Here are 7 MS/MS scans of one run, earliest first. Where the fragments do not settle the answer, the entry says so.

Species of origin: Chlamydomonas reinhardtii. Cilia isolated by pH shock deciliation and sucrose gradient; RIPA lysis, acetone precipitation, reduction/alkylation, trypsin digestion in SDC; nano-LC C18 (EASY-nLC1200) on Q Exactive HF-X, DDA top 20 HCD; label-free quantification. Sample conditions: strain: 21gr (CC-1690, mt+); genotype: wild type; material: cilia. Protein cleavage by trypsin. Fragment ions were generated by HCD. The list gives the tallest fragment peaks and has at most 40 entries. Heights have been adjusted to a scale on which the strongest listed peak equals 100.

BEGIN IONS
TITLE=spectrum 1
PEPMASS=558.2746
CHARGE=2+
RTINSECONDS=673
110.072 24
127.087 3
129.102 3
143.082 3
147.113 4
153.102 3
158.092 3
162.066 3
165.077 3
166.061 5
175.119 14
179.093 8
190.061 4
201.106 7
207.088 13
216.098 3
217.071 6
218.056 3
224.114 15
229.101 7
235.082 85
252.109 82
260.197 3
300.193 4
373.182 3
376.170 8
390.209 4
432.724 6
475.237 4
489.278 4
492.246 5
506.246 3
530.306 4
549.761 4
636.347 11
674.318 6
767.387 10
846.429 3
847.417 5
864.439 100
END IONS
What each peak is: 175.119 y1 +R; 390.209 y3 +SQ; 489.278 y4 +V; 636.347 y5 +F; 767.387 y6 +M; 864.439 y7 +P; 432.724 y7(2+); 252.109 b2 +NH; 158.092 y1-NH3; 373.182 y3-NH3; 846.429 y7-H2O; 847.417 y7-NH3; 492.246 y8-H2O(2+); 235.082 b2-NH3; 224.114 a2; 549.761 precursor-NH3(2+); 201.106 PM-CO internal; 216.098 SQ internal; 229.101 PM internal; 376.170 PMF internal; 475.237 PMFV internal; 110.072 immonium H
Top hit: NHPMFVSQR [0.99]
Formula: C48H74N16O13S; Error: +0.4 ppm; Bonds covered: 6 of 8; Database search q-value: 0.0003; Peptide ends: one end was not made by the enzyme

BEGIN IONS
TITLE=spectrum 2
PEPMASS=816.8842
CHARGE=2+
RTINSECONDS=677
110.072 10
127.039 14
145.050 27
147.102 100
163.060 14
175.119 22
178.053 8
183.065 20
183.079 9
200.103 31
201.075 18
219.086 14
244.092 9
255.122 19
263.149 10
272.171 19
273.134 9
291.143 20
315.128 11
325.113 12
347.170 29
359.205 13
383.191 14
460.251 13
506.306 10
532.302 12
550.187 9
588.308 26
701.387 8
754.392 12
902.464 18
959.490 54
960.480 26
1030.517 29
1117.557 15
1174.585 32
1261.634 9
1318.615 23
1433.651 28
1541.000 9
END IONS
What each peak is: 175.119 y1 +R; 272.171 y2 +P; 359.205 y3 +S; 460.251 y4 +T; 588.308 y6 +GA; 701.387 y7 +L; 902.464 y10 +SGG; 959.490 y11 +G; 1030.517 y12 +A; 1117.557 y13 +S; 1174.585 y14 +G; 1318.615 y16 +GS; 1433.651 y17 +N(deam); 200.103 b2 +AQ; 315.128 b3 +N(deam); 183.079 b2-NH3; 244.092 QN(deam) internal
Top hit: AQN(deam)GSGSAGSGGLGATSPR [0.90]
Formula: C63H105N23O28; Error: +2.4 ppm; Bonds covered: 13 of 18

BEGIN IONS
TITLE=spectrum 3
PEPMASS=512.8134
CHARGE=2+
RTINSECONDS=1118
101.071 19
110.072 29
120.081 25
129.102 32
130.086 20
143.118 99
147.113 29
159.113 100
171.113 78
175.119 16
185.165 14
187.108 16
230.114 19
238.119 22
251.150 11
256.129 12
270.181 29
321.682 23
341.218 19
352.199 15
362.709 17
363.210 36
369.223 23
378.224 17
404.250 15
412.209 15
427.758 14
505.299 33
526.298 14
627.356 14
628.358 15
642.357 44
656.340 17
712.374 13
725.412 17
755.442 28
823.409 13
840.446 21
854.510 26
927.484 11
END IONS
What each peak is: 147.113 y1 +K; 404.250 y4 +LGS; 505.299 y5 +T; 642.357 y6 +H; 321.682 y6(2+); 755.442 y7 +L; 378.224 y7(2+); 854.510 y8 +V; 427.758 y8(2+); 171.113 b2 +AV; 270.181 b3 +V; 129.102 y1-H2O; 130.086 y1-NH3; 369.223 y7-H2O(2+); 143.118 a2; 251.150 LH internal; 352.199 LHT internal; 110.072 immonium H
Top hit: AVVLHTLGSK [0.99]
Formula: C46H81N13O13; Error: +4.5 ppm; Bonds covered: 6 of 9; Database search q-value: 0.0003; Peptide ends: one end was not made by the enzyme

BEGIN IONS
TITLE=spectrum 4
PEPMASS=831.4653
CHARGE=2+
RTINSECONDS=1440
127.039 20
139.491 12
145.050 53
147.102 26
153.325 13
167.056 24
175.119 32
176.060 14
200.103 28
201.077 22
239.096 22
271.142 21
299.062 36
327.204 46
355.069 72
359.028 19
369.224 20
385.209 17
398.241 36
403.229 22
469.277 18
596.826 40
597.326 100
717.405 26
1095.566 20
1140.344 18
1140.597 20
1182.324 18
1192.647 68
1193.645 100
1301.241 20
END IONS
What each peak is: 175.119 y1 +R; 1192.647 y12; 596.826 y12(2+); 327.204 b3 +VVQ; 398.241 b4 +A; 469.277 b5 +A; 271.142 QAA internal; 597.326 y12(2+) isotope; 1193.645 y12 isotope
Top hit: VVQAAPPSVGKPSGNPR selected as M+1 [0.80]

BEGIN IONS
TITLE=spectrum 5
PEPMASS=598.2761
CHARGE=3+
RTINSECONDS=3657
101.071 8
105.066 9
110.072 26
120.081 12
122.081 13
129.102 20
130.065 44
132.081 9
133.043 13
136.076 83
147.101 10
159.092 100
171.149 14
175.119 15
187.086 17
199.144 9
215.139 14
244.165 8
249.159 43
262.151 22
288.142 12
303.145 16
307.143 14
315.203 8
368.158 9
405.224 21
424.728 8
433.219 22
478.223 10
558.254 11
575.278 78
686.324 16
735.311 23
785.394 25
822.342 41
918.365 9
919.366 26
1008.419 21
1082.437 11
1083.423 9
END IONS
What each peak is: 175.119 y1 +R; 262.151 y2 +S; 478.223 y4 +SE; 575.278 y5 +P; 288.142 y5(2+); 735.311 y6 +C(cam); 368.158 y6(2+); 822.342 y7 +S; 1008.419 y8 +W; 686.324 b6; 785.394 b7 +V; 558.254 y5-NH3; 101.071 immonium Q; 133.043 immonium C(cam); 159.092 immonium W
Top hit: KQGEGWVWSC(cam)PSESR [0.99]
Formula: C77H113N23O25S; Error: +3.7 ppm; Bonds covered: 8 of 14; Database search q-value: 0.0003

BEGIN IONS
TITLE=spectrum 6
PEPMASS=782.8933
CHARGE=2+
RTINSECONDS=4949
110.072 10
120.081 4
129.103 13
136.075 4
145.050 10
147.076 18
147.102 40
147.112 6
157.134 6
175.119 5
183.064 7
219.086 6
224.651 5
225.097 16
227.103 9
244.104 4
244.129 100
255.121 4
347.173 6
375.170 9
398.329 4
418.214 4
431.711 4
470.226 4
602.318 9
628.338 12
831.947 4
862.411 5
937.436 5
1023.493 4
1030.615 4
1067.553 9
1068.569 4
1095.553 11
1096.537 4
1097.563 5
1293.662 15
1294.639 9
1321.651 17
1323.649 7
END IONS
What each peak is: 147.076 y1 +Q; 244.129 y2 +P; 470.226 y4 +PE; 937.436 y8; 628.338 b6; 1095.553 b10; 1321.651 b12 +PE; 227.103 y2-NH3; 157.134 a2; 1293.662 a12
Top hit: LADATRPPSWPEPQ [0.70]

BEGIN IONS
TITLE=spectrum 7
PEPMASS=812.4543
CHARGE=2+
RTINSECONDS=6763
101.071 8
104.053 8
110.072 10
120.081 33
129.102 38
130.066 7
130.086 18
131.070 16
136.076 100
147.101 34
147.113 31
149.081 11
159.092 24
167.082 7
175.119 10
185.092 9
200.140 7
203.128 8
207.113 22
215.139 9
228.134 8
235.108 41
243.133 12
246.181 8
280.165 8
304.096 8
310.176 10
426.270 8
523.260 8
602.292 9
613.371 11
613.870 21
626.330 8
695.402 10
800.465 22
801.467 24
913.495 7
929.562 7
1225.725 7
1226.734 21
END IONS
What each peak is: 147.113 y1 +K; 246.181 y2 +V; 800.465 y7; 1225.725 y11; 613.371 y11(2+); 235.108 b2 +YA; 129.102 y1-H2O; 130.086 y1-NH3; 207.113 a2; 167.082 PS-H2O internal; 185.092 PS internal; 426.270 PSLK internal; 136.076 immonium Y; 159.092 immonium W; 613.870 y11(2+) isotope; 801.467 y7 isotope; 1226.734 y11 isotope
Top hit: YAYPSLKPLASWVK selected as M+1 [0.85]
Formula: C80H119N17O19; Bonds covered: 5 of 13; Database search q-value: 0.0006